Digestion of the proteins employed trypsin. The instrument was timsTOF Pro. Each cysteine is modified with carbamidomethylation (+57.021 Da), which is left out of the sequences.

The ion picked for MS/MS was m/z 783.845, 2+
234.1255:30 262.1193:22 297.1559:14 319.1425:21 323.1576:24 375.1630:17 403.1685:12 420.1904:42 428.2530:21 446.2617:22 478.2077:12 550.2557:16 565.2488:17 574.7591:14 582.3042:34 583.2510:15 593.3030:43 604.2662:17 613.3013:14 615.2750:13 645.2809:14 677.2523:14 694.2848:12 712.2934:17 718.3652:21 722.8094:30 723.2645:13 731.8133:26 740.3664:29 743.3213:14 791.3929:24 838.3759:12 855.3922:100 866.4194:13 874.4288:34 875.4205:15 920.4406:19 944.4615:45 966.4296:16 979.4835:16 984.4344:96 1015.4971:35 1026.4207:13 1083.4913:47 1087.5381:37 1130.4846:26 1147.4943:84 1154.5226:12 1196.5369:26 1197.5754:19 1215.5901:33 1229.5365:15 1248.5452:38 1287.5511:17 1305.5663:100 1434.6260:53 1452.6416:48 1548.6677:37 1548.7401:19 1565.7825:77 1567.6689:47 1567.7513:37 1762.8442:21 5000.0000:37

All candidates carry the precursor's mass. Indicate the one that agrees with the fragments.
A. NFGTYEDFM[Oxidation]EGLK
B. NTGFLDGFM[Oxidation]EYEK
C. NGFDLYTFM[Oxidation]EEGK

Final answer: A, NFGTYEDFM[Oxidation]EGLK. Counting the matched b and y ions gives 14 for A, 3 for B and 3 for C.

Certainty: 99%
Peaks accounted for:
| m/z | ion |
|---|---|
| 446.2617 | y4 |
| 593.3030 | y5 |
| 740.3664 | y6 |
| 855.3922 | y7 |
| 984.4344 | y8 |
| 1147.4943 | y9 |
| 1248.5452 | y10 |
| 1305.5663 | y11 |
| 1452.6416 | y12 |
| 262.1193 | b2 |
| 319.1425 | b3 |
| 420.1904 | b4 |
| 583.2510 | b5 |
| 712.2934 | b6 |
| 428.2530 | y4-H2O |
| 791.3929 | y7-CH4SO |
| 920.4406 | y8-CH4SO |
| 966.4296 | y8-H2O |
| 1287.5511 | y11-H2O |
| 1434.6260 | y12-H2O |
| 694.2848 | b6-H2O |
| 234.1255 | a2 |